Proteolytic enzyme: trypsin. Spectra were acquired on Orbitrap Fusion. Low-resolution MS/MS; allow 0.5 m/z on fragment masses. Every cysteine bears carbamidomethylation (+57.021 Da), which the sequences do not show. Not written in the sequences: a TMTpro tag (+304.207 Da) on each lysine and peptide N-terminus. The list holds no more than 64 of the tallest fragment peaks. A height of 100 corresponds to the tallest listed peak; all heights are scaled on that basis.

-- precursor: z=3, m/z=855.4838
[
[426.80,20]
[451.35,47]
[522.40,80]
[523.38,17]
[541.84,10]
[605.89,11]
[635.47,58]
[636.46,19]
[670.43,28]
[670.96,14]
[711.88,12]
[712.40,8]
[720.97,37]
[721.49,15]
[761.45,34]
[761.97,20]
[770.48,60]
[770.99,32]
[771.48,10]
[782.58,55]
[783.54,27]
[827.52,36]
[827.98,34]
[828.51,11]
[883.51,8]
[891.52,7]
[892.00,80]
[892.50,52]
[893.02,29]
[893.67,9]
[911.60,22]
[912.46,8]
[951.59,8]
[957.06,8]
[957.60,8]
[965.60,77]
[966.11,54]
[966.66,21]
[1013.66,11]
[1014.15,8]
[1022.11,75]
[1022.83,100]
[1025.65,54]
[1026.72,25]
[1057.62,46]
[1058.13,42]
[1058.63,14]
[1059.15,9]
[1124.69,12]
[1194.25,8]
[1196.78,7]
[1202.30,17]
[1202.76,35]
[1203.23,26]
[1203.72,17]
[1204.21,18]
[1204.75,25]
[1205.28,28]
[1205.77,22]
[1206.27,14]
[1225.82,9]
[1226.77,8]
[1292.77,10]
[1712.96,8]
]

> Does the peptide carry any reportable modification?
None to report.

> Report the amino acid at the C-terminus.
Lysine, K.

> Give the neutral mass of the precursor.
2563.430 Da. Working: subtract the proton mass 1.00728 from the m/z, then multiply by 3.

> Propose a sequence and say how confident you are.
1. KDTEQETVNEFLAK, 99%

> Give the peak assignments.
y2 (522.40) | b10^2 (892.00) | b11^2 (965.60) | b12^2 (1022.11) | b8^2 (770.48) | y3 (635.47) | y4 (782.58) | y6 (1025.65) | y1 (451.35) | b13^2 (1057.62) | b7^2 (720.97) | b9^2 (827.52) | b8-18^2 (761.45) | b6^2 (670.43) | y4 isotope (783.54) | y6 isotope (1026.72) | y5 (911.60) | b2^2 (426.80) | y3 isotope (636.46) | y2 isotope (523.38) | b7-18^2 (711.88) | y7 (1124.69) | b5^2 (605.89) | b4^2 (541.84) | y8 (1225.82) | y8 isotope (1226.77) | y12 (1712.96) | y5 isotope (912.46)

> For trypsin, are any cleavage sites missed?
The number of missed sites is 1: after K1.

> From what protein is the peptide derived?
cAMP-dependent protein kinase catalytic subunit gamma (PRKACG, O62846), residues 8 to 21 (not unique: other genes encoding it, 1).

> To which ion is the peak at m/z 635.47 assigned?
You are looking at y3 at m/z 635.47, which corresponds to the last 3 residues (LAK), charge 1+.